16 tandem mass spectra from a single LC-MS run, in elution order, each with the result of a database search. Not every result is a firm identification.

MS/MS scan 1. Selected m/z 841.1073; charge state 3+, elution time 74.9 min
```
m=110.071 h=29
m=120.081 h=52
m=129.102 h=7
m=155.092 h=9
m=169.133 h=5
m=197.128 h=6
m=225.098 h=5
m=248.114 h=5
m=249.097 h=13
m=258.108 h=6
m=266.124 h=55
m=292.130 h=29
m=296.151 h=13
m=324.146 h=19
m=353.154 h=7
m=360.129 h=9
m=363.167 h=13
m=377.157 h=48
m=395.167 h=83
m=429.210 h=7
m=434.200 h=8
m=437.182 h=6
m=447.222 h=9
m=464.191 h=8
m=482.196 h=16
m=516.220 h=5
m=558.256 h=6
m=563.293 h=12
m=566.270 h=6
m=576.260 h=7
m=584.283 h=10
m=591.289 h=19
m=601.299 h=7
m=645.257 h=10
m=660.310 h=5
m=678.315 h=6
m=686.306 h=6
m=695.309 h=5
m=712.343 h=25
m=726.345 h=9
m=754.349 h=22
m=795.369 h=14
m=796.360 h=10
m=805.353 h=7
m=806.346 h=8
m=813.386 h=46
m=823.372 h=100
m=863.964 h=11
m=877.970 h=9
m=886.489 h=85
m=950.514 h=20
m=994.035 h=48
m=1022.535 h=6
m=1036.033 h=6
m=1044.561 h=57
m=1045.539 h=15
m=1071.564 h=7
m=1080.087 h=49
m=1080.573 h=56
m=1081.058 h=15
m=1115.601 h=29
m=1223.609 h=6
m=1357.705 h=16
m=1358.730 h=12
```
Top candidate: SGFAATSQPGPR(+28.03)LPFIQHSQNPR [less likely]
Precursor neutral mass: 2520.300 Da
Peak labels: y5 at 601.299, y10 at 1223.609, y15²⁺ at 886.489, y16²⁺ at 950.514, y17²⁺ at 994.035, y18²⁺ at 1044.561, y19²⁺ at 1080.087, y20²⁺ at 1115.601, b3 at 292.130, b4 at 363.167, b5 at 434.200, y5-NH3 at 584.283, y15-NH3²⁺ at 877.970, y18-NH3²⁺ at 1036.033, y19-NH3²⁺ at 1071.564, internal QHS at 353.154, Imm-H at 110.071, Imm-F at 120.081

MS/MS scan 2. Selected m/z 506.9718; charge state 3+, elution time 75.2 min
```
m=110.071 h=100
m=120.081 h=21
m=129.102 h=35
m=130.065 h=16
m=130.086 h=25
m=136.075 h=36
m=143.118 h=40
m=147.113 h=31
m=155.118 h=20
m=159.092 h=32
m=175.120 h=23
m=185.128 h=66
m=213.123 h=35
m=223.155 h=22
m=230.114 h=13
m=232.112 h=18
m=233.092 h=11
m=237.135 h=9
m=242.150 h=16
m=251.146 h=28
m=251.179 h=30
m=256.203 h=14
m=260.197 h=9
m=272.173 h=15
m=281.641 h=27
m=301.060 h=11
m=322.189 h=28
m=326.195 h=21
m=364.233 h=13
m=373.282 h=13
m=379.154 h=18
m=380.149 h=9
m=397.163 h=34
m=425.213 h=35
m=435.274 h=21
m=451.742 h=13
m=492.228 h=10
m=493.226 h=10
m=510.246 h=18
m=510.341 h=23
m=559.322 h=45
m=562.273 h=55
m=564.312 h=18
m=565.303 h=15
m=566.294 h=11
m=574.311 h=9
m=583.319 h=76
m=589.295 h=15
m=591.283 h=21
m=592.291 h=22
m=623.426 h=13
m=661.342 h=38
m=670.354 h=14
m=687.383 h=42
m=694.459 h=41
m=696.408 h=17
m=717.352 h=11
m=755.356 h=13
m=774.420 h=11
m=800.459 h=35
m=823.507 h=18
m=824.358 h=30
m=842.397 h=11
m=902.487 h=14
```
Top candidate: (+26.02)-LKGSGNLEAIHIIK [highly likely]
Calculated monoisotopic mass: 1517.8930 Da
Precursor mass error: +0.4 ppm
Precursor neutral mass: 1517.894 Da
Stretches of unproven order: L1-N6
Peak labels: y1 at 147.113, y2 at 260.197, y3 at 373.282, y4 at 510.341, y5 at 623.426, y6 at 694.459, y7 at 823.507, b6 at 583.319, b7 at 696.408, y1-H2O at 129.102, y1-NH3 at 130.086, b2-NH3 at 251.179, b6-H2O at 565.303, b6-NH3 at 566.294, internal AIH at 322.189, internal IHI at 364.233, internal AIHI at 435.274, Imm-H at 110.071

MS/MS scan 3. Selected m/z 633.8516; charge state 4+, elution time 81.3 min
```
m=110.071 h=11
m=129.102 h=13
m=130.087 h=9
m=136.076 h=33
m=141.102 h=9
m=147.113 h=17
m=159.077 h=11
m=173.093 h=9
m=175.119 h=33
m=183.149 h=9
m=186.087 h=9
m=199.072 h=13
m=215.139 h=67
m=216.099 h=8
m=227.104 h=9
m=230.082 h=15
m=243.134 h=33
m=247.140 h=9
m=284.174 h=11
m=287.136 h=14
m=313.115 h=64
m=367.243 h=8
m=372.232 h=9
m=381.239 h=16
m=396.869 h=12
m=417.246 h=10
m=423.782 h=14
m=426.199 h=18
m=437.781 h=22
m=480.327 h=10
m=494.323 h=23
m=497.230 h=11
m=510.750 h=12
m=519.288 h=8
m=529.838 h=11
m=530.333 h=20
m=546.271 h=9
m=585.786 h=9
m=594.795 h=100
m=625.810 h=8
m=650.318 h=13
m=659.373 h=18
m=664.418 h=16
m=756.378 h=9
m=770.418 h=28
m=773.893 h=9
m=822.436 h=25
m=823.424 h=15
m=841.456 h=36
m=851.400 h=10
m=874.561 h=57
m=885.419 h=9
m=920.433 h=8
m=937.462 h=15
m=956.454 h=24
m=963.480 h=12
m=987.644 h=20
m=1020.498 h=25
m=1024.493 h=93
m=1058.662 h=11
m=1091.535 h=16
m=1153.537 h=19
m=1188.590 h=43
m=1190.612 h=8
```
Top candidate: PLLRPSPLLATGQPAGSEDLTKDR [almost certain]
Calculated monoisotopic mass: 2531.3708 Da
Precursor mass error: +2.6 ppm
Precursor neutral mass: 2531.377 Da
Stretches of unproven order: P1-R4, P5-S6, T11-Q13, S17-L20, T21-D23
Peak labels: y1 at 175.119, y4 at 519.288, y8 at 963.480, y9 at 1020.498, y9²⁺ at 510.750, y10 at 1091.535, y10²⁺ at 546.271, y11 at 1188.590, y11²⁺ at 594.795, y11³⁺ at 396.869, b4 at 480.327, b6 at 664.418, b7²⁺ at 381.239, b8 at 874.561, b8²⁺ at 437.781, b9 at 987.644, b9²⁺ at 494.323, b10 at 1058.662, b10²⁺ at 529.838, y11-H2O²⁺ at 585.786, y12-NH3²⁺ at 650.318, b7-H2O²⁺ at 372.232, a2 at 183.149, internal AGS at 216.099, internal TGQ at 287.136

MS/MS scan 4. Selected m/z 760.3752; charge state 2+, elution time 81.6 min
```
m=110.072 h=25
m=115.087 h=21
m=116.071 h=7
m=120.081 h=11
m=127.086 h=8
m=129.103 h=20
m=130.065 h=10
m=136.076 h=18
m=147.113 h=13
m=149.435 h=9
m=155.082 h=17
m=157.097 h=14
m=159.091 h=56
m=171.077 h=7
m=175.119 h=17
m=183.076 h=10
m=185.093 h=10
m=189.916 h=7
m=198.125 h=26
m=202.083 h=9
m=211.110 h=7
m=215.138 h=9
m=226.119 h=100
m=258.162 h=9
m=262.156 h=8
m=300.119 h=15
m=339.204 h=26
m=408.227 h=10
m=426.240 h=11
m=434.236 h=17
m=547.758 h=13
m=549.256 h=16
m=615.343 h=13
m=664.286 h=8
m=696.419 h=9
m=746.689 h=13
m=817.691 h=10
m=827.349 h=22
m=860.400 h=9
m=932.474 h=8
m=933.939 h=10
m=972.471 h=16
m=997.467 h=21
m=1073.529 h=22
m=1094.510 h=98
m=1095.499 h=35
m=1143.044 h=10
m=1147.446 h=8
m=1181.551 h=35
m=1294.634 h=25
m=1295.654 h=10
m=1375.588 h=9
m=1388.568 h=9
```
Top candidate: (+26.02)-AQLSPGIYDDTSAR [highly likely]
Calculated monoisotopic mass: 1518.7314 Da
Precursor mass error: +2.9 ppm
Precursor neutral mass: 1518.736 Da
Stretches of unproven order: A1-Q2, G6-I7, T11-A13
Peak labels: y1 at 175.119, y4 at 434.236, y5 at 549.256, y6 at 664.286, y7 at 827.349, y9 at 997.467, y10 at 1094.510, y10²⁺ at 547.758, y11 at 1181.551, y12 at 1294.634, b2 at 226.119, b3 at 339.204, b4 at 426.240, b4-H2O at 408.227, a2 at 198.125, internal PG-CO at 127.086, internal PG at 155.082, internal SP-CO at 157.097, internal SP at 185.093, Imm-Y at 136.076

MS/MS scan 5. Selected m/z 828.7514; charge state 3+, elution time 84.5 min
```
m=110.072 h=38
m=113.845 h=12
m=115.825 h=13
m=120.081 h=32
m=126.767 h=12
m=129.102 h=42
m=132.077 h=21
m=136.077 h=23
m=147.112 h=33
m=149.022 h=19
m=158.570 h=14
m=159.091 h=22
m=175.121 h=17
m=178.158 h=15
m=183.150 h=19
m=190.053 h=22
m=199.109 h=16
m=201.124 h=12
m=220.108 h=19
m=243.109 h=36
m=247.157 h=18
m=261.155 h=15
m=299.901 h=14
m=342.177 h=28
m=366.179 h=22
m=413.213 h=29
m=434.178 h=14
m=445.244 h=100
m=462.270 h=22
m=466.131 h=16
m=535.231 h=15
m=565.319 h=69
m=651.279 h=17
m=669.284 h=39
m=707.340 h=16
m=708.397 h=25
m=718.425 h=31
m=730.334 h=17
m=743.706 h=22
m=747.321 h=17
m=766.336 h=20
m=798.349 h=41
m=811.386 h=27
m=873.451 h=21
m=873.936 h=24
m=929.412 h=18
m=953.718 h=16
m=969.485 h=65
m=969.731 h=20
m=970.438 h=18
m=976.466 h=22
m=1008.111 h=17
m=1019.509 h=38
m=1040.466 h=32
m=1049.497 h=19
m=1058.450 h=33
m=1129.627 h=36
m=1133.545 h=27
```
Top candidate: (+42.01)-SHVSSEPYEPISPPQVPVVHEK [less likely]
Precursor neutral mass: 2483.232 Da
Peak labels: y1 at 147.112, y3 at 413.213, y6 at 708.397, y10 at 1129.627, y10²⁺ at 565.319, b3 at 366.179, b6 at 669.284, b7 at 766.336, b8 at 929.412, b9 at 1058.450, y1-H2O at 129.102, b6-H2O at 651.279, Imm-H at 110.072, Imm-Y at 136.077

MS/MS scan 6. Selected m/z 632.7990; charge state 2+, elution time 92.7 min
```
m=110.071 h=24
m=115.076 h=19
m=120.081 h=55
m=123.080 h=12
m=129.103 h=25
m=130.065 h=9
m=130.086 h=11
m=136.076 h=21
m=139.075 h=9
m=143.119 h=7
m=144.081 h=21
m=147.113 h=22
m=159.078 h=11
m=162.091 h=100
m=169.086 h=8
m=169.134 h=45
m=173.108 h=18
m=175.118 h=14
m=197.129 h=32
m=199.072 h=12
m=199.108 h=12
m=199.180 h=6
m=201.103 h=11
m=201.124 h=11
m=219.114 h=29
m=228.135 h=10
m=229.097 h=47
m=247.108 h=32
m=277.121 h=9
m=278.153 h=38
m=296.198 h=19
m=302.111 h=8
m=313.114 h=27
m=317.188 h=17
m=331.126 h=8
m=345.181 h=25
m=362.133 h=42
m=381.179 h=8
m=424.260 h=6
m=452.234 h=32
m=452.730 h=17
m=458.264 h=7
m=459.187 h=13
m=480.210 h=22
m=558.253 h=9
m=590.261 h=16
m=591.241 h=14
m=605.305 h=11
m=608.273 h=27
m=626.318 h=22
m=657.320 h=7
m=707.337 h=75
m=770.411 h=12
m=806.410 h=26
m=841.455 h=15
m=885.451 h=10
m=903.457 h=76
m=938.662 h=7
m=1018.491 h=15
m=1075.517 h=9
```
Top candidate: (+42.01)-FGDPVVQSDMK [highly likely]
Calculated monoisotopic mass: 1263.5805 Da
Precursor mass error: +2.3 ppm
Precursor neutral mass: 1263.583 Da
Stretches of unproven order: S8-D9
Peak labels: y1 at 147.113, y2 at 278.153, y4 at 480.210, y5 at 608.273, y6 at 707.337, y7 at 806.410, y8 at 903.457, y8²⁺ at 452.234, y9 at 1018.491, y10 at 1075.517, b2 at 247.108, b3 at 362.133, b4 at 459.187, b5 at 558.253, b6 at 657.320, y1-H2O at 129.103, y1-NH3 at 130.086, y5-H2O at 590.261, y5-NH3 at 591.241, y8-H2O at 885.451, b2-H2O at 229.097, a1 at 162.091, a2 at 219.114, internal PV-CO at 169.134, internal PV at 197.129, internal VQ at 228.135, internal PVV at 296.198, internal QSD-H2O at 313.114, internal QSD at 331.126, internal PVVQSD at 626.318, Imm-F at 120.081

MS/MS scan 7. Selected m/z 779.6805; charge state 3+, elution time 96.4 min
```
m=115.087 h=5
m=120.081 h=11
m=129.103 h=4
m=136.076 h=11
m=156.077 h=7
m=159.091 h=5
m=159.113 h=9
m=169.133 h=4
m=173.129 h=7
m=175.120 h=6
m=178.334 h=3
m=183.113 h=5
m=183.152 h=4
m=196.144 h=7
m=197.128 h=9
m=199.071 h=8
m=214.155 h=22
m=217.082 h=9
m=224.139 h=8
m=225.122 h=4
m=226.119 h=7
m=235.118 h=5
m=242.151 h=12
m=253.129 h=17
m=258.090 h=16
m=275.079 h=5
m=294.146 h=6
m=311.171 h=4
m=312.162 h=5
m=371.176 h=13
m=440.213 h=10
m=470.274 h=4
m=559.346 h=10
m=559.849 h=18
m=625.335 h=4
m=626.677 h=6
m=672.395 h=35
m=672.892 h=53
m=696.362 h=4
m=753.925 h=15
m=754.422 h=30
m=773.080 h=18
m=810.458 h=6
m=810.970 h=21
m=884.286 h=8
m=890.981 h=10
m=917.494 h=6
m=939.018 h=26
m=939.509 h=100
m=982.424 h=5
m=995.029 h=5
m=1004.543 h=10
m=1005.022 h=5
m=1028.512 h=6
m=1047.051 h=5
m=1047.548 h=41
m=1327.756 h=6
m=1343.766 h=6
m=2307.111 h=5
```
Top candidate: C(+57.02)NPYM(+15.99)DSPQSIGFQATISAPH [highly likely]
Calculated monoisotopic mass: 2336.0202 Da
Precursor mass error: -0.2 ppm
Precursor neutral mass: 2336.020 Da
Stretches of unproven order: C1-N2, P3-S7, P8-I11, G12-Q14, T16-A19
Peak labels: y1 at 156.077, y2 at 253.129, y6 at 625.335, y7 at 696.362, y10 at 1028.512, b2 at 275.079, b7 at 884.286, y2-H2O at 235.118, Imm-F at 120.081, Imm-Y at 136.076

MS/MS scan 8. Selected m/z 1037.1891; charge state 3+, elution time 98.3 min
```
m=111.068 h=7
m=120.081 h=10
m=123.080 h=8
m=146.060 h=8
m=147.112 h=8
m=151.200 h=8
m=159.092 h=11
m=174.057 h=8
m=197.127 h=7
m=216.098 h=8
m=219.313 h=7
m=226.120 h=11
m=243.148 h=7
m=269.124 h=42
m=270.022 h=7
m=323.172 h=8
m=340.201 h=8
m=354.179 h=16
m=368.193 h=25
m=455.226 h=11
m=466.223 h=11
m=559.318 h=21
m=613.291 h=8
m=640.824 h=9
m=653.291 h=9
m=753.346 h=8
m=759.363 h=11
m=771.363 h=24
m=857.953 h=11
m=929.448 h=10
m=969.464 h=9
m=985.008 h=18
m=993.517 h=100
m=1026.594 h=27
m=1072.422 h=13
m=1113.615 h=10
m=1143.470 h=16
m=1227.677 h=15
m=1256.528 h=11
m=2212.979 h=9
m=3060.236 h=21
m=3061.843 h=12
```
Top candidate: (+26.02)-NQVSSQTPQQPPTSTFQNSPSALVSTPVR [about even]
Precursor neutral mass: 3108.545 Da
Peak labels: y5 at 559.318, y10 at 1026.594, y11 at 1113.615, y12 at 1227.677, y19²⁺ at 993.517, b2 at 269.124, b3 at 368.193, b4 at 455.226, b7 at 771.363, y19-NH3²⁺ at 985.008, b6-NH3 at 653.291, b7-H2O at 753.346, a3 at 340.201, internal PV at 197.127, internal SQ at 216.098, internal PQ at 226.120, internal QPP at 323.172, internal PQQ at 354.179, Imm-F at 120.081

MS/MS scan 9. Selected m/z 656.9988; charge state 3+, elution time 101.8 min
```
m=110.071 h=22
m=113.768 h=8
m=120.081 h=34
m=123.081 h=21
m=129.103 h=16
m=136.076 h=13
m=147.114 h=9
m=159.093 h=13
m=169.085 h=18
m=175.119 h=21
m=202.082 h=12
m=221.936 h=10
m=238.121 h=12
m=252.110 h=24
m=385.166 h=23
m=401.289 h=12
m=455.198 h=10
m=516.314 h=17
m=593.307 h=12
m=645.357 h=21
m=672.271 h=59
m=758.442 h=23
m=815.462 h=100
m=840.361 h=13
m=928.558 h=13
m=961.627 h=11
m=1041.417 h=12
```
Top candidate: (+57.02)-GHSFADPASNLGLEDIIR [more likely than not]; else GH(+57.02)SFADPASNLGLEDIIR [less likely]
Same sequence; the site is what is uncertain.
Precursor neutral mass: 1967.975 Da
Peak labels for the leading candidate: y1 at 175.119, y3 at 401.289, y4 at 516.314, y5 at 645.357, y6 at 758.442, y7 at 815.462, y8 at 928.558, b2 at 252.110, b6 at 672.271, b7²⁺ at 385.166, b8 at 840.361, b9-H2O²⁺ at 455.198, internal SN at 202.082, Imm-H at 110.071, Imm-F at 120.081

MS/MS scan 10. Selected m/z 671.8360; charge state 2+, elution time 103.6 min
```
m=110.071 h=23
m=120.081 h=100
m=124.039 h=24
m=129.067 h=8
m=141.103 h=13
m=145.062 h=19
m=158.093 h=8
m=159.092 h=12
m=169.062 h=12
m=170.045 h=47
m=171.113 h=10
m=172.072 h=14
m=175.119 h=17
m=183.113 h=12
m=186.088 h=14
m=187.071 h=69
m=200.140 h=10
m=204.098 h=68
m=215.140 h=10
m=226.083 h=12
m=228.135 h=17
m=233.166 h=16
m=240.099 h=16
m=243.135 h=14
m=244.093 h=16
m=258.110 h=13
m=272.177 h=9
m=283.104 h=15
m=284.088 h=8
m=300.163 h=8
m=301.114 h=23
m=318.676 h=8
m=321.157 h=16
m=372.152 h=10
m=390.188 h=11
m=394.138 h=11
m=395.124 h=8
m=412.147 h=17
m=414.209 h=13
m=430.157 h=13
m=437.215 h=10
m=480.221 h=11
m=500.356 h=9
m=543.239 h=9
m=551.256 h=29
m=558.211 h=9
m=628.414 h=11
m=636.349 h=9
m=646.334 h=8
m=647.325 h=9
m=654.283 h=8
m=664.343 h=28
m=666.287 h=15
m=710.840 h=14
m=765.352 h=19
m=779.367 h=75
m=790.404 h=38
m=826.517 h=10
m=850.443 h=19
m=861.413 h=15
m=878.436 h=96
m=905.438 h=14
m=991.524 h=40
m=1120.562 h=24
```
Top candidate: (+26.02)-GGPTVDPEELFR [less likely]
Precursor neutral mass: 1341.657 Da
Peak labels: y1 at 175.119, y6 at 790.404, y7 at 905.438, b8 at 779.367, y1-NH3 at 158.093, b4-H2O at 321.157, Imm-F at 120.081

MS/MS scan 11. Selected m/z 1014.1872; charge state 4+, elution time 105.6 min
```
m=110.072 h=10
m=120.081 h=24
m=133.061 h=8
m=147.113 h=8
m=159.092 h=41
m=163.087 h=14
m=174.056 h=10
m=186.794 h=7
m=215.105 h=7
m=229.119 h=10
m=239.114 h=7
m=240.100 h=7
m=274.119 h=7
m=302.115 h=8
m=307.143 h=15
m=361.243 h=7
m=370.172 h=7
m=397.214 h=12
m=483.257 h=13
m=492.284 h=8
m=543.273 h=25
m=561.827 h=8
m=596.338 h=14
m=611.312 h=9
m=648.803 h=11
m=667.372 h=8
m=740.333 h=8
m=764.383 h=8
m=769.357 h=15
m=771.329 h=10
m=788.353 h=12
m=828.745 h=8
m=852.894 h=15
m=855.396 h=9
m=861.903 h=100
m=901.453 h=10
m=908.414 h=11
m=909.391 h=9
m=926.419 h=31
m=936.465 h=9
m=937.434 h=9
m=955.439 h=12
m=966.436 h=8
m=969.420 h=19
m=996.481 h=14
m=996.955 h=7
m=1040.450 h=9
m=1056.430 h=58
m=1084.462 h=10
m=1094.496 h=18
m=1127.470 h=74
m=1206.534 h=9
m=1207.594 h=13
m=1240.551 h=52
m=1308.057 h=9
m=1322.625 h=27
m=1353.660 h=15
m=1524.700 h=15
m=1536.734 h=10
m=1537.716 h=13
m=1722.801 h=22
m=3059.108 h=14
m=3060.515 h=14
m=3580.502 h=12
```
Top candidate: none found
Precursor neutral mass: 4052.720 Da

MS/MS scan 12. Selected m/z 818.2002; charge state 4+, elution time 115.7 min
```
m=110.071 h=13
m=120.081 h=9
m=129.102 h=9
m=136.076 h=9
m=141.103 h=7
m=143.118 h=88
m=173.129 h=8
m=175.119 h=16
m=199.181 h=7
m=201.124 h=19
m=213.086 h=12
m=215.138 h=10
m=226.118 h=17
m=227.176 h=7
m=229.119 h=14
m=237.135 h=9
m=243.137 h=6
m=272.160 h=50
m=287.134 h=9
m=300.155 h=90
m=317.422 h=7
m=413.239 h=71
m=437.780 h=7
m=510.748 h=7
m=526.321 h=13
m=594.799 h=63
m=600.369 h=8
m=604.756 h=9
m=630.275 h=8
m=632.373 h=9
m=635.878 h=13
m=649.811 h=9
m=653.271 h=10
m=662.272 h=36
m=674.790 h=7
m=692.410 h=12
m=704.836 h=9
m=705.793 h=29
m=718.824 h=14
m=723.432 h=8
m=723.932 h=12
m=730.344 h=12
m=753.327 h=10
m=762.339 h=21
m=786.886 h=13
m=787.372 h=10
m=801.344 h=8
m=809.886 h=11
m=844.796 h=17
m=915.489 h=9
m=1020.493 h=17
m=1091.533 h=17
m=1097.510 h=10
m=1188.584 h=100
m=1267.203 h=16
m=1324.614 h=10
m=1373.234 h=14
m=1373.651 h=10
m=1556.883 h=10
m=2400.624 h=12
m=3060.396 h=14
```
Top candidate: (+57.02)-LELLPDPLLRPSPLLATGQPAGSEDLTKDR [less likely]
Precursor neutral mass: 3268.772 Da
Peak labels: y1 at 175.119, y5 at 632.373, y9 at 1020.493, y9²⁺ at 510.748, y10 at 1091.533, y11 at 1188.584, y11²⁺ at 594.799, y13 at 1373.651, y24³⁺ at 844.796, y26³⁺ at 915.489, b2 at 300.155, b3 at 413.239, b4 at 526.321, a1 at 143.118, a2 at 272.160, internal LL-CO at 199.181, internal DL-CO at 201.124, internal PD at 213.086, internal LT at 215.138, internal QP at 226.118, internal LL at 227.176, internal DL at 229.119, internal TGQ at 287.134, internal PDPLLR at 692.410

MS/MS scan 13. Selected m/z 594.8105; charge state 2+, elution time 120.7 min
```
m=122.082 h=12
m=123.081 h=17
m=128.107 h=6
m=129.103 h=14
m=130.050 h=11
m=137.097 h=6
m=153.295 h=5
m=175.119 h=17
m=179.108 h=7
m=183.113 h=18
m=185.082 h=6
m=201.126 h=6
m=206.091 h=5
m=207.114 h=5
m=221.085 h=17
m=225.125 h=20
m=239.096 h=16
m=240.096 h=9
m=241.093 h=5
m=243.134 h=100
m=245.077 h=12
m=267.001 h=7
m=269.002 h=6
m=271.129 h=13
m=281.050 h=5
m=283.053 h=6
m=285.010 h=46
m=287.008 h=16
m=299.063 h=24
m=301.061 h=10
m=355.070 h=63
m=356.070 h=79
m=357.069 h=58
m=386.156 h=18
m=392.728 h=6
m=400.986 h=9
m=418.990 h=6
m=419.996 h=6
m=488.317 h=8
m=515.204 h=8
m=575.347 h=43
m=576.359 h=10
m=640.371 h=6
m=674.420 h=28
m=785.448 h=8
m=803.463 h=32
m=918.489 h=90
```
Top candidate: (+42.01)-DIDEVSSLLR [more likely than not]
Precursor neutral mass: 1187.606 Da
Peak labels: y1 at 175.119, y4 at 488.317, y5 at 575.347, y6 at 674.420, y7 at 803.463, y8 at 918.489, b2 at 271.129, b3 at 386.156, b4 at 515.204, y7-H2O at 785.448, a1 at 130.050, a2 at 243.134, internal DE at 245.077

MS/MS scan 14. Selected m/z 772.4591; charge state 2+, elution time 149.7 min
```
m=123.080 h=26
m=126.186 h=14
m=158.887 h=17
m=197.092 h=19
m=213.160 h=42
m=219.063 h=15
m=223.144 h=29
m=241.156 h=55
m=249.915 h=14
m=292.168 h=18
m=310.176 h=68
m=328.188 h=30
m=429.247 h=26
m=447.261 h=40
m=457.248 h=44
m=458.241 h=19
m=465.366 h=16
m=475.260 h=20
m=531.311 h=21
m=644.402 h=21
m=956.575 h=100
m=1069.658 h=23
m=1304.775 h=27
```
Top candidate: (+26.02)-LTSFIGAIAIGDLVK [about even]
Precursor neutral mass: 1542.904 Da
Peak labels: y5 at 531.311, y6 at 644.402, y10 at 956.575, y11 at 1069.658, b2 at 241.156, b3 at 328.188, b4 at 475.260, b2-H2O at 223.144, b3-H2O at 310.176, b4-H2O at 457.248, a2 at 213.160, a4 at 447.261

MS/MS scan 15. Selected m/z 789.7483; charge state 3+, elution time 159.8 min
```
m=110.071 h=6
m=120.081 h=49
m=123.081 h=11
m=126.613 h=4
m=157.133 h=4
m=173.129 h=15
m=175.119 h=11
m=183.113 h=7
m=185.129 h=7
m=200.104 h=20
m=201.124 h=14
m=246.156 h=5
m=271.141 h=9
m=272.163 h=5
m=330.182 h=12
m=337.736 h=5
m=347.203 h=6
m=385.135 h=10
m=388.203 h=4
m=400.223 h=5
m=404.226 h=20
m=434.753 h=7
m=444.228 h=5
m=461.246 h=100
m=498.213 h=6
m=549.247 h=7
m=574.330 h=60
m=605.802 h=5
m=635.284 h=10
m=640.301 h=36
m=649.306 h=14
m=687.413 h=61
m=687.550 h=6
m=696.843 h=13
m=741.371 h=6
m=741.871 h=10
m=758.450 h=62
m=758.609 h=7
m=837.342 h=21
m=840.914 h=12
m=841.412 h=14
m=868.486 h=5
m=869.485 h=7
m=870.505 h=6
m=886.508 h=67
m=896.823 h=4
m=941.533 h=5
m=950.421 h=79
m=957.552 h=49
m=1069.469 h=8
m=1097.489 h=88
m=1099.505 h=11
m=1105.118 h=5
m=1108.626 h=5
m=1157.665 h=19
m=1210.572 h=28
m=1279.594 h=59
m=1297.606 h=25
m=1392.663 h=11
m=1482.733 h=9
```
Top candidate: unassigned
Precursor neutral mass: 2366.223 Da

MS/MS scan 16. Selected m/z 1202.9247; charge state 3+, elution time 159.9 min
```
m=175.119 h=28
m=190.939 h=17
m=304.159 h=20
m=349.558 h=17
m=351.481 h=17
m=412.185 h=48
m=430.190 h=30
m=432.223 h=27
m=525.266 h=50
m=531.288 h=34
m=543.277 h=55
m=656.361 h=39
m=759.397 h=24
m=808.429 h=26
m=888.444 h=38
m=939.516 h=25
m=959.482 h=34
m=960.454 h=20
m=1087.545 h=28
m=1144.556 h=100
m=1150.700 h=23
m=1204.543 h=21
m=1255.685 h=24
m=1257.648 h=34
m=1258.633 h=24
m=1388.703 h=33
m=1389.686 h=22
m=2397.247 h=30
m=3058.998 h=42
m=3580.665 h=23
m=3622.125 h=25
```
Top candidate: (+42.01)-ASGATILSTLANLEGEETFEAAMLGQAEEVVQER [about even]
Precursor neutral mass: 3605.752 Da
Peak labels: y1 at 175.119, y2 at 304.159, y3 at 432.223, y4 at 531.288, y6 at 759.397, y7 at 888.444, y8 at 959.482, y9 at 1087.545, y10 at 1144.556, y11 at 1257.648, y12 at 1388.703, b5 at 430.190, b6 at 543.277, b7 at 656.361, b13 at 1255.685, b5-H2O at 412.185, b6-H2O at 525.266, b10-H2O at 939.516

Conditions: The enzyme used for digestion was trypsin. Spectra were acquired by HCD fragmentation.